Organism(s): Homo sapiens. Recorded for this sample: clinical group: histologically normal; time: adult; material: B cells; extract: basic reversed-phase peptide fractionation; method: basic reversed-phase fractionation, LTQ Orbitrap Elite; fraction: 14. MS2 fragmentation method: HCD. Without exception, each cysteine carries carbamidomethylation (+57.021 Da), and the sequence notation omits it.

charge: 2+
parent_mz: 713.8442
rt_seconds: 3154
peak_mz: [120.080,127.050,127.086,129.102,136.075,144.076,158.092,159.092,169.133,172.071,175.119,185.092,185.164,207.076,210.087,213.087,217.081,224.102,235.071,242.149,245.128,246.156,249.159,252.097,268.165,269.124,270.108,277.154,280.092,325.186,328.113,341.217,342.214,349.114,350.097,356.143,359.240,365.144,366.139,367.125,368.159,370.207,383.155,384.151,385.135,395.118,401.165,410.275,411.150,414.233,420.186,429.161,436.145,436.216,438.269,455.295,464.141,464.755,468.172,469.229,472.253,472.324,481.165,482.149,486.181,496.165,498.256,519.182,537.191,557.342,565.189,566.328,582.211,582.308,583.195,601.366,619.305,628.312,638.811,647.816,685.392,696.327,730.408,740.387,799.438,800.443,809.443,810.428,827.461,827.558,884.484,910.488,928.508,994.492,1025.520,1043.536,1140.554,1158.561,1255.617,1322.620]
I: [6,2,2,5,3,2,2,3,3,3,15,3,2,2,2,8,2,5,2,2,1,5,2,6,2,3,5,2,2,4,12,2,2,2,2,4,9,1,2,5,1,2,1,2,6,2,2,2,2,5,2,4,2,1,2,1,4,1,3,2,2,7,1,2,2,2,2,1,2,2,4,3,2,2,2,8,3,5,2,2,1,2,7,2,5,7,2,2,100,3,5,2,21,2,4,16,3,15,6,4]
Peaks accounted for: y1 +R 175.12, y2 +A 246.16, y3 +L 359.24, y4 +I 472.32, y5 +E 601.37, y6 +E 730.41, y7 +P 827.46, y7²⁺ 414.23, y8 +T 928.51, y8²⁺ 464.76, y9 +D 1043.54, y10 +D 1158.56, y11 +P 1255.62, y11²⁺ 628.31, b2 +NG 172.07, b3 +P 269.12, b4 +D 384.15, y1-NH3 158.09, y3-NH3 342.21, y4-NH3 455.30, y7-H2O 809.44, y7-NH3 810.43, y9-H2O 1025.52, y10-H2O 1140.55, y11-H2O²⁺ 619.31, y12-H2O²⁺ 647.82, b3-NH3 252.10, b4-H2O 366.14, b4-NH3 367.13, b5-H2O 481.17, b5-NH3 482.15, b6-H2O 582.21, b6-NH3 583.20, a2 144.08, internal-PD-CO 185.09, internal-PD 213.09, internal-DT 217.08, internal-GPD 270.11, internal-PDD 328.11, internal-PEE 356.14, internal-GPDD 385.14, internal-PDDT 429.16, internal-PEEI 469.23
Top hit: NGPDDTPEEILAR
Probability correct: 0.99
Modifications: none
Elemental formula: C59H95N17O24
Monoisotopic mass: 1425.6736 Da
Mass error: +0.2 ppm
Share of listed intensity explained: 70%
Precursor neutral mass: 1425.674 Da